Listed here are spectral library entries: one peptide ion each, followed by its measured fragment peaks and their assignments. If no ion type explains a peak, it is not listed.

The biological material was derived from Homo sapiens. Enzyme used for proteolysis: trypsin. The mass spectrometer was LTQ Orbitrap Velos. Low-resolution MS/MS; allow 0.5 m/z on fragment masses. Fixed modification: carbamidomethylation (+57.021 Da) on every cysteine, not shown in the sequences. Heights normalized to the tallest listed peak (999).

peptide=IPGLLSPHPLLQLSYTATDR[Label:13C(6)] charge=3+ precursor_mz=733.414
- 268.1 (32) [b3]
- 353.2 (51) [a4]
- 381.2 (48) [b4]
- 397.2 (21) [y3]
- 408.3 (22) [b8(2+)]
- 456.7 (31) [b9(2+)]
- 466.3 (27) [a5]
- 468.2 (60) [y4]
- 494.3 (33) [b5]
- 513.4 (165) [b10(2+)]
- 569.1 (110) [y5 or y15(3+)]
- 570.0 (129) [b11(2+)]
- 634.0 (420) [b12(2+)]
- 690.5 (254) [b13(2+)]
- 692.5 (299) [y12(2+)]
- 695.8 (999) [y19(3+)]
- 761.0 (109) [y13(2+)]
- 800.6 (89) [y14-18(2+)]
- 809.5 (116) [y14(2+)]
- 815.4 (221) [b8 or b15(2+)]
- 819.3 (303) [y7]
- 853.0 (174) [y15(2+)]
- 909.6 (365) [y16(2+)]
- 932.4 (161) [y8]
- 994.7 (436) [y18(2+)]
- 1009.7 (43) [b19(2+)]
- 1025.7 (39) [b10]
- 1043.2 (177) [y19(2+)]
- 1060.4 (118) [y9]
- 1061.5 (24) [y9 isotope]
- 1138.6 (22) [b11]
- 1173.5 (87) [y10]
- 1174.5 (35) [y10 isotope]
- 1383.7 (30) [y12]
- 1384.7 (16) [y12 isotope]
ID confidence: almost certain, 99%

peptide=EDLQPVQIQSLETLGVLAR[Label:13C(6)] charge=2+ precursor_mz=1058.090
- 365.2 (120) [y3]
- 486.2 (85) [b4]
- 521.3 (258) [y5]
- 634.3 (100) [y6]
- 682.3 (115) [b6]
- 735.4 (190) [y7]
- 810.3 (113) [b7]
- 815.6 (667) [y15(2+)]
- 864.5 (258) [y8]
- 879.6 (232) [y16(2+)]
- 905.4 (117) [b8-18]
- 923.4 (196) [b8]
- 924.4 (104) [b8 isotope]
- 977.5 (122) [y9]
- 1192.5 (520) [y11]
- 1193.6 (215) [y11 isotope]
- 1234.6 (116) [b11-17]
- 1251.5 (100) [b11]
- 1305.6 (407) [y12]
- 1306.6 (208) [y12 isotope]
- 1380.5 (67) [b12]
- 1433.6 (345) [y13]
- 1434.7 (184) [y13 isotope]
- 1576.6 (59) [b14-18]
- 1594.6 (109) [b14]
- 1595.6 (100) [b14 isotope]
- 1629.7 (999) [y15]
- 1630.7 (658) [y15 isotope]
- 1750.7 (88) [b16]
- 1751.6 (100) [b16 isotope]
ID confidence: almost certain, 99%

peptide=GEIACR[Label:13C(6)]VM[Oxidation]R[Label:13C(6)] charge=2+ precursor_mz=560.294
- 300.1 (183) [b3]
- 353.1 (66) [b4-18]
- 371.1 (217) [b4]
- 372.1 (36) [b4 isotope]
- 467.3 (160) [y7(2+)]
- 551.2 (999) [prec-18(2+)]
- 749.1 (476) [y5]
- 750.2 (126) [y5 isotope]
- 792.3 (91) [b7]
- 820.3 (379) [y6]
- 821.2 (193) [y6 isotope]
- 921.2 (84) [b8-18]
- 933.4 (110) [y7]
- 934.3 (57) [y7 isotope]
ID confidence: highly likely, 95%